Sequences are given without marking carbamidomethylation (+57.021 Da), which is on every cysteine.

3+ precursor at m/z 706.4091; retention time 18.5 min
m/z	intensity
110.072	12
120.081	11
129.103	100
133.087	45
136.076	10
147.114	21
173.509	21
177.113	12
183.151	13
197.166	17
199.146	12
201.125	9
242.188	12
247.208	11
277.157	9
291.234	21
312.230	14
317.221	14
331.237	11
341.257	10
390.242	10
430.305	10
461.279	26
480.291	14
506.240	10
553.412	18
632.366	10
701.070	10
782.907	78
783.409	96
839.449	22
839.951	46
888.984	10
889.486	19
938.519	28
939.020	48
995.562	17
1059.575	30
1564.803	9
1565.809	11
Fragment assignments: [(110.072, "imm(H)"), (129.103, "y1-H2O"), (147.114, "y1"), (242.188, "b2"), (312.230, "internal-IVV"), (317.221, "b6-NH3(2+)"), (331.237, "y3"), (341.257, "b3"), (480.291, "b9(2+)"), (506.240, "internal-PGDHV"), (553.412, "b5"), (632.366, "y6"), (782.907, "y15(2+)"), (783.409, "y15(2+) 13C"), (839.449, "y16(2+)"), (888.984, "y17(2+)"), (889.486, "y17(2+) 13C"), (938.519, "y18(2+)"), (939.020, "y18(2+) 13C"), (1059.575, "y10"), (1564.803, "y15"), (1565.809, "y15 13C")]
Leading candidate: KIVVLPGDHVGQEITAEAIK
How sure: very likely
Could also be: none in contention
Modifications: none
Theoretical neutral mass: 2116.1892 Da
Error: +7.7 ppm
Share of listed intensity explained: 66%
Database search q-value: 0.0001
Protein's organism: Saccharomyces cerevisiae

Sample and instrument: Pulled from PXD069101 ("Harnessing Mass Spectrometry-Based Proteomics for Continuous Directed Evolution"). This sample is of Saccharomyces cerevisiae origin. Yeast OrthoRep populations carrying the Arabidopsis methionine synthases AtMS1 or AtMS2 were continuously evolved under rising selenomethionine in methionine-free medium. Label-free untargeted proteomics compared evolved with unevolved (starter) populations of each enzyme to assess target enzyme abundance and host methionine metabolic adaptation. Conditions of this sample: method: nano C18 LC, Orbitrap Fusion DDA, label-free. The peptides come from proteins digested with trypsin. Ions fragmented via HCD.